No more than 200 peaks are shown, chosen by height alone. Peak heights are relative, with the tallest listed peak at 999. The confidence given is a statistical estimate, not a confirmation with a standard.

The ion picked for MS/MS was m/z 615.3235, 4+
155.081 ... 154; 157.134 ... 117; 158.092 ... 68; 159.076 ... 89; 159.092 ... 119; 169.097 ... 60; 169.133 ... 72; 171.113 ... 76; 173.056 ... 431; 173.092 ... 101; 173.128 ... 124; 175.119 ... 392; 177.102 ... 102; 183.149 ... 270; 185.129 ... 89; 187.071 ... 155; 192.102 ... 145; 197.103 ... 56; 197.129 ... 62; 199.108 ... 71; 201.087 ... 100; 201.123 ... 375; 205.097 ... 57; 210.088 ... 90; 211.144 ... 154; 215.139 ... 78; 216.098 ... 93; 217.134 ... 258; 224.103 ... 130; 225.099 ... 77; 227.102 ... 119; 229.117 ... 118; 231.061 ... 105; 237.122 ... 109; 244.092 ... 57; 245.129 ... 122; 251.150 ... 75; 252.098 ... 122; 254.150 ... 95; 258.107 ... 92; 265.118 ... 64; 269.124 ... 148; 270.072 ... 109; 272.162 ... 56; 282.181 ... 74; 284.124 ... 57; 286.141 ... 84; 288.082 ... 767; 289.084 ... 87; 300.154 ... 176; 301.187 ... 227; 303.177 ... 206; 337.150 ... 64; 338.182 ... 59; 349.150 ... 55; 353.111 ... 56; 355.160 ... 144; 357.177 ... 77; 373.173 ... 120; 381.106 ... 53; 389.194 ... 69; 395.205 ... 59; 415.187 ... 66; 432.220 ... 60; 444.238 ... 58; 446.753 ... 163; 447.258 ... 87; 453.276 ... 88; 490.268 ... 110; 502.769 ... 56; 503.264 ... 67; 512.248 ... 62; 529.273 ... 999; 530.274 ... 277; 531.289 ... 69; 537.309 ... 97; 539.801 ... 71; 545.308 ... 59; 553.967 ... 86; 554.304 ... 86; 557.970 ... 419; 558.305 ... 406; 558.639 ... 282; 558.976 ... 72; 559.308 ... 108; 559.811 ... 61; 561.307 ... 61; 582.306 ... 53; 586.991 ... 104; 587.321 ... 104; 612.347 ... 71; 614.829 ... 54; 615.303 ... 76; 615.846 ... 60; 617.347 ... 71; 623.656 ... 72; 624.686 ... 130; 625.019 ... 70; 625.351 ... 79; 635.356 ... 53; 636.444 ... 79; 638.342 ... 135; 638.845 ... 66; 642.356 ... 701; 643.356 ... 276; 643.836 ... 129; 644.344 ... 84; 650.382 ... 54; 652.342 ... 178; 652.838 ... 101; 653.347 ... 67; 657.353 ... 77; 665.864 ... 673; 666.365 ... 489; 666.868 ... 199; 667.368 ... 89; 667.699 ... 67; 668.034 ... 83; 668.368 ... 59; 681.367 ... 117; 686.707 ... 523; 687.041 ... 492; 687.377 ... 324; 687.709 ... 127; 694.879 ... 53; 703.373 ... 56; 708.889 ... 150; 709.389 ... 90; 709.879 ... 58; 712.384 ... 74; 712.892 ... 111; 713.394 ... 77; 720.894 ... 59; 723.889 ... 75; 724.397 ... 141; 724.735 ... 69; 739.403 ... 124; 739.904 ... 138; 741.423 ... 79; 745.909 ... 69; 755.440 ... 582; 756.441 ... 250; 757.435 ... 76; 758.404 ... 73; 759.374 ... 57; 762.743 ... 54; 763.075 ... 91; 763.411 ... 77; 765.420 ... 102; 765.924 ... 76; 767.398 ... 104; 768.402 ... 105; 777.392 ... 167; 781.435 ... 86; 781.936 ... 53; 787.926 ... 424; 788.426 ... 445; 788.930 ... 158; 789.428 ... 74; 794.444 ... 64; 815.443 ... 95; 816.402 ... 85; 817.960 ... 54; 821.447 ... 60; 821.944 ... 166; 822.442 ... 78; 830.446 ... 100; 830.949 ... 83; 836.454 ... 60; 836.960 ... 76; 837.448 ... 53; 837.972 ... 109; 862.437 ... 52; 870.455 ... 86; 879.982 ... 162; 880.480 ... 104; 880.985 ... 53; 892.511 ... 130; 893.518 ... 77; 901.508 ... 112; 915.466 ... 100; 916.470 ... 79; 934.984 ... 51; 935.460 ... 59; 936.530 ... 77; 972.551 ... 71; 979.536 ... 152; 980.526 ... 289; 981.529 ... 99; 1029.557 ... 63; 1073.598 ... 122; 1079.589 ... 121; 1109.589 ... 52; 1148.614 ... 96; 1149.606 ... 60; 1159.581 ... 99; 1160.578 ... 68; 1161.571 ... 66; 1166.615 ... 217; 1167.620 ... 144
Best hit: GDDLGEIVGRPAAEVSHLLPEGAR
Confidence: firm
PTMs: none | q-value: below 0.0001 | From protein: Lipoprotein (HW564_15435, A0A850LLG2) | Residues: 36-59 | Precursor neutral mass: 2457.265 Da | Order not fixed by the main ion series: G1-D2, G5-E6, G9-R10, P11-E14, G22-A23
Fragment ions:
y1-NH3 158.092
b2 173.056
y1 175.119
int. EGA 258.107
b3-H2O 270.072
int. PEG 284.124
int. DLG 286.141
b3 288.082
b3 M+1 289.084
int. LGE 300.154
y3 303.177
int. SHL 338.182
int. PEGA 355.160
y4 432.220
y8 2+ 446.753
y8 2+ M+1 447.258
y9 2+ 490.268
y5-NH3 512.248
y5 529.273
y5 M+1 530.274
y10-NH3 2+ 531.289
y10 2+ 539.801
y16 3+ 553.967
y16 3+ M+1 554.304
y17 3+ 586.991
y17 3+ M+1 587.321
y18 3+ 624.686
y18 3+ M+1 625.019
y18 3+ M+2 625.351
y6 642.356
y6 M+1 643.356
y20 3+ 686.707
y20 3+ M+1 687.041
y20 3+ M+2 687.377
y20 3+ M+3 687.709
y14 2+ 723.889
y21 3+ 724.397
y21 3+ M+1 724.735
y7 755.440
y7 M+1 756.441
y22 3+ 762.743
y22 3+ M+1 763.075
y22 3+ M+2 763.411
y16-H2O 2+ 821.447
y16 2+ 830.446
y16 2+ M+1 830.949
y17 2+ 879.982
y17 2+ M+1 880.480
y17 2+ M+2 880.985
y18 2+ 936.530
y9 979.536
y20 2+ 1029.557

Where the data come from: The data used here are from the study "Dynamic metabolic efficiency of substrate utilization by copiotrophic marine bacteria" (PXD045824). Organisms in this study: Alteromonas macleodii and Ruegeria pomeroyi DSS-3. Experimental condition: strain: DSS-3; material: cells; medium: glucose + acetate. Proteins were cut into peptides with trypsin. The measurements were made on Orbitrap Fusion.